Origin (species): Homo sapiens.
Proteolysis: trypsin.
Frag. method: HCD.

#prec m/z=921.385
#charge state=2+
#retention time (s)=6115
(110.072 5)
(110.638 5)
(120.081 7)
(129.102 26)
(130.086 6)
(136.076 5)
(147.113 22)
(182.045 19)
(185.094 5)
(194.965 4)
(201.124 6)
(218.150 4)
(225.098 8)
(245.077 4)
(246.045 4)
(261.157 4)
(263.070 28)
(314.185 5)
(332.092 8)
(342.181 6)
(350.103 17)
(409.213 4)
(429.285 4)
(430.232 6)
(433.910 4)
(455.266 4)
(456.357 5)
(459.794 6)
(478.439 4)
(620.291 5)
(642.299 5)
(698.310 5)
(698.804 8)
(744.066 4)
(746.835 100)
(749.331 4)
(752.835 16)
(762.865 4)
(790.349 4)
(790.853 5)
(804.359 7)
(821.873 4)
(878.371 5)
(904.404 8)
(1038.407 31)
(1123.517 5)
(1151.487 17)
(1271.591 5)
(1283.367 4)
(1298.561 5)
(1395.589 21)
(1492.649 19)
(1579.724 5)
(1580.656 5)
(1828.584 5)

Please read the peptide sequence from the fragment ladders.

Precursor: m/z 921.385; charge: 2+; neutral mass: 1840.755 Da.

With water plus a proton (19.018) as the starting point, the y ladder from the C-terminus reads:
y1 147.113: +128.095 = K
y? 620.291: +473.178 = a gap (residues unknown)
y? 749.331: +129.040 = E
y? 878.371: +129.040 = E
y? 1038.407: +160.036 = C(+57.02)
y? 1151.487: +113.080 = L/I
y? 1298.561: +147.074 = F
y? 1492.649: +194.088 = possibly G + H, or P + P
From: last y ion; to: whole peptide (MH+); difference: 349.11 = a gap (residues unknown)

b series, read from the N-terminus, beginning at a proton (1.007):
b2 263.070: +262.063 = possibly D + M(+15.99), or M + M
b3 350.103: +87.033 = S
b? 804.359: +454.256 = a gap (residues unknown)

Sequence with mass gaps: [gap 262.063]S[gap 194.088]FLC[Carbamidomethyl]EE[gap 473.178]K. Any L could be I.

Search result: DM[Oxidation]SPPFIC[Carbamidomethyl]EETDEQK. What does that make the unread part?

262.063: DM[Oxidation], 262.062 by calculation
194.088: PP, 194.106 by calculation
473.178: TDEQ, 473.176 by calculation
Total: 1840.750 Da calculated, 1840.755 Da from the precursor.

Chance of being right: 0.99
Annotated peaks:
746.835,y12^2
1038.407,y8
263.070,b2
129.102,y1-H2O
147.113,y1
1492.649,y12
1151.487,y9
350.103,b3
332.092,b3-H2O
120.081,immonium F
804.359,b7
342.181,internal PPF
130.086,y1-NH3
620.291,y5
1298.561,y10
878.371,y7
185.094,internal SP
790.853,y13^2 iso1
698.310,y11^2
790.349,y13^2
455.266,internal PPFI
749.331,y6
245.077,internal DE